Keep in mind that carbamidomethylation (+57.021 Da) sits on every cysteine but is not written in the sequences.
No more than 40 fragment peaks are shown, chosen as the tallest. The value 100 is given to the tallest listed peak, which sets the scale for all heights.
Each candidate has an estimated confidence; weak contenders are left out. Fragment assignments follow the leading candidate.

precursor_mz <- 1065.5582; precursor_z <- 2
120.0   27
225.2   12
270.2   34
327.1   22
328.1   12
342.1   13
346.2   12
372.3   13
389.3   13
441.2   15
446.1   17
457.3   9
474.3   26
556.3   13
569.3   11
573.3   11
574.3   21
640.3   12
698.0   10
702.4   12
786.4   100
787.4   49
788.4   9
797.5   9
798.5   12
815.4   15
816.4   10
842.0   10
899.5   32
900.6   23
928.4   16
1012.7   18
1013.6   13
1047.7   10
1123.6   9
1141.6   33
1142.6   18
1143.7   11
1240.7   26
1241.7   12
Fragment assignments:
- y3 +QAK, 346.2
- y5 +EV, 574.3
- y7 +PD, 786.4
- y8 +L, 899.5
- y9 +L, 1012.7
- y10 +E, 1141.6
- y11 +V, 1240.7
- b3 +VGL, 270.2
- y5-H2O, 556.3
- y10-H2O, 1123.6
- a4, 389.3
- immonium F, 120.0
- y7 isotope, 787.4
- y8 isotope, 900.6
- y9 isotope, 1013.6
- y10 isotope, 1142.6
- y11 isotope, 1241.7
Proposed peptide: VGLFPDNFVELLPDEVQAK
ID confidence: 90%
Mods: none
Elemental formula: C99H152N22O30
Share of listed intensity explained: 60%
Bonds covered: 8 of 18
Protein: SH3 domain-containing protein (A0A913WQF3)
Residues: 304-322
Taxon: Exaiptasia diaphana
Neutral mass: 2129.102 Da
Residues the ladder does not order: V1-L3, F4-F8, P13-D14, E15-V16, Q17-K19

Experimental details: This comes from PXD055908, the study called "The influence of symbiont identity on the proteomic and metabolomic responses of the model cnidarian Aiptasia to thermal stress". Sample source (organism): Exaiptasia diaphana. Sample conditions: material: host tissue fraction (symbionts removed). Proteins were proteolysed with trypsin. MS instrument: Orbitrap Fusion Lumos | fragmentation: HCD. Fragment tolerance: 0.5 m/z.